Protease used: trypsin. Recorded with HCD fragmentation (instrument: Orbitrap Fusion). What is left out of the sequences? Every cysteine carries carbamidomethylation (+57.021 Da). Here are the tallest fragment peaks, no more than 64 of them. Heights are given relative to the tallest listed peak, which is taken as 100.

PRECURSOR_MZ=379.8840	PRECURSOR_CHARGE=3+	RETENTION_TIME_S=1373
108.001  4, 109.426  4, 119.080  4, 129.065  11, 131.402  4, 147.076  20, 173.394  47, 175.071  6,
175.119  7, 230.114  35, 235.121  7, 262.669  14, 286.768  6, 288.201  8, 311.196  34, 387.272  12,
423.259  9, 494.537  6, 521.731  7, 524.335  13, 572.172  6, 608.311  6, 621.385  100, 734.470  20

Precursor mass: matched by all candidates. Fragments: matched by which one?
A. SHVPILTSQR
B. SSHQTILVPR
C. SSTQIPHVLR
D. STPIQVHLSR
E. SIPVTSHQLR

C.

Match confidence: 0.99
Peak annotations:
  147.076 a2
  175.071 b2
  175.119 y1
  230.114 internal TQ
  235.121 internal PH
  262.669 y4(2+)
  288.201 y2
  311.196 y5(2+)
  387.272 y3
  423.259 y7-NH3(2+)
  524.335 y4
  621.385 y5
  734.470 y6